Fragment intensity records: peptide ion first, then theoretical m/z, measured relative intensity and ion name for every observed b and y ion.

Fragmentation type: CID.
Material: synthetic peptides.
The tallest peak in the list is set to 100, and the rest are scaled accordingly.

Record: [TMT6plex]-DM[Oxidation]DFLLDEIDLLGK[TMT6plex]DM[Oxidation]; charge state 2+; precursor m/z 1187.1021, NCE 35
<peaks>
345.197: 6 [b1]
575.323: 5 [y8^2]
607.260: 35 [b3]
638.338: 2 [y3]
695.360: 17 [y4]
754.328: 12 [b4]
808.444: 17 [y5]
867.412: 18 [b5]
921.528: 41 [y6]
941.490: 3 [y14^2]
980.496: 17 [b6]
1015.007: 21 [y15^2]
1036.555: 14 [y7]
1047.066: 39 [b14^2]
1095.523: 62 [b7]
1104.579: 100 [b15^2]
1149.639: 9 [y8]
1224.566: 8 [b8]
1278.681: 32 [y9]
1337.650: 15 [b9]
1393.708: 20 [y10]
1452.677: 48 [b10]
1506.792: 8 [y11]
1565.761: 9 [b11]
1619.876: 6 [y12]
1678.845: 12 [b12]
1766.945: 20 [y13]
</peaks>

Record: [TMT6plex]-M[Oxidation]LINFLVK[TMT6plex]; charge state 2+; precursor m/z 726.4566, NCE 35
<peaks>
368.252: 2 [y4^2]
376.276: 100 [y1]
377.206: 34 [b1]
425.273: 2 [y5^2]
475.344: 60 [y2]
481.815: 2 [y6^2]
490.290: 26 [b2]
538.357: 6 [y7^2]
588.428: 51 [y3]
603.374: 43 [b3]
717.417: 70 [b4]
735.497: 34 [y4]
849.540: 96 [y5]
864.485: 26 [b5]
962.624: 58 [y6]
977.569: 39 [b6]
1075.708: 50 [y7]
1076.638: 65 [b7]
</peaks>

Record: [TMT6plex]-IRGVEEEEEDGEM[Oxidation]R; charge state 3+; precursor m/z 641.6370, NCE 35
<peaks>
322.154: 6 [y2]
392.748: 12 [b5^2]
457.269: 12 [b6^2]
508.218: 24 [y4]
521.790: 18 [b7^2]
586.311: 18 [b8^2]
623.245: 12 [y5]
650.833: 12 [b9^2]
708.346: 59 [b10^2]
736.857: 12 [b11^2]
801.378: 100 [b12^2]
</peaks>